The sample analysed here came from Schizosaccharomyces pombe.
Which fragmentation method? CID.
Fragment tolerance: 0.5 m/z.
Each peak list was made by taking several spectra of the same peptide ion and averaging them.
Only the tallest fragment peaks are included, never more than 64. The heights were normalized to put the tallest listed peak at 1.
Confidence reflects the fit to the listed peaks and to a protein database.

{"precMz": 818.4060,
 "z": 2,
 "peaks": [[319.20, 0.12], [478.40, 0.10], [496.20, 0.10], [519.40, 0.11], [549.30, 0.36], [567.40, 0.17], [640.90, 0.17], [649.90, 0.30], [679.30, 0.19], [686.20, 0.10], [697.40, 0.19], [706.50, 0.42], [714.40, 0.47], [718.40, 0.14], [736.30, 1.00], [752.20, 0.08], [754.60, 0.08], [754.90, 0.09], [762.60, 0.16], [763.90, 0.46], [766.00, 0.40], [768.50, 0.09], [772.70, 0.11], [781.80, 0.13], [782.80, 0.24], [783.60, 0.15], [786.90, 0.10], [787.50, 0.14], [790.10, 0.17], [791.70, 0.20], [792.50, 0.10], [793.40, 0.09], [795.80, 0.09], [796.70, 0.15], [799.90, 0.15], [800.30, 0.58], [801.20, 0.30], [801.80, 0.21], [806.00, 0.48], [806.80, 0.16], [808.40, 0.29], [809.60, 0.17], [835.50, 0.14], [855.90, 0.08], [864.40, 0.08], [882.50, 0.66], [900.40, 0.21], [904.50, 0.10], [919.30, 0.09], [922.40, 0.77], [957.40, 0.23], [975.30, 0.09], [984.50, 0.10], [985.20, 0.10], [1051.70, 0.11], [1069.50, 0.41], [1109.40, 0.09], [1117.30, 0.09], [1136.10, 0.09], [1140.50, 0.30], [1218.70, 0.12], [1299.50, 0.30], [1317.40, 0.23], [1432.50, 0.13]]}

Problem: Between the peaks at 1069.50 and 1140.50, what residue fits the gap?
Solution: The spacing comes out at 71.00. That corresponds to alanine (A), residue mass 71.04.

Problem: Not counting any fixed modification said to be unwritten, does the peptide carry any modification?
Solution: Modified: yes (cyclisation to pyroglutamate on E1 and carbamidomethylation on C11).

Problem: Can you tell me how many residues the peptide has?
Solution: 16 amino acid residues.

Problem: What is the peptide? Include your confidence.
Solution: E[-18.0106]ILGTAFSVGC[+57.0215]TVDGK (confidence 0.99)

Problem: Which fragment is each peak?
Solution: y7 736.30, y9 922.40, b9-H2O 882.50, b7 714.40, y14²⁺ 706.50, y10 1069.50, b6-H2O 549.30, y11 1140.50, y13²⁺ 649.90, b10 957.40, b9 900.40, y6 679.30, b6 567.40, y8 835.50, y3 319.20, b12 1218.70, b5 496.20

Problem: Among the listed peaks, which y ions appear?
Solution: y3, y6, y7, y8, y9, y10, y11, y13 and y14.

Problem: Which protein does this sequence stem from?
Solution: Large ribosomal subunit protein uL11A (rpl1201, P0CT83), residues 131 to 146 (other genes whose proteins hold it: 1).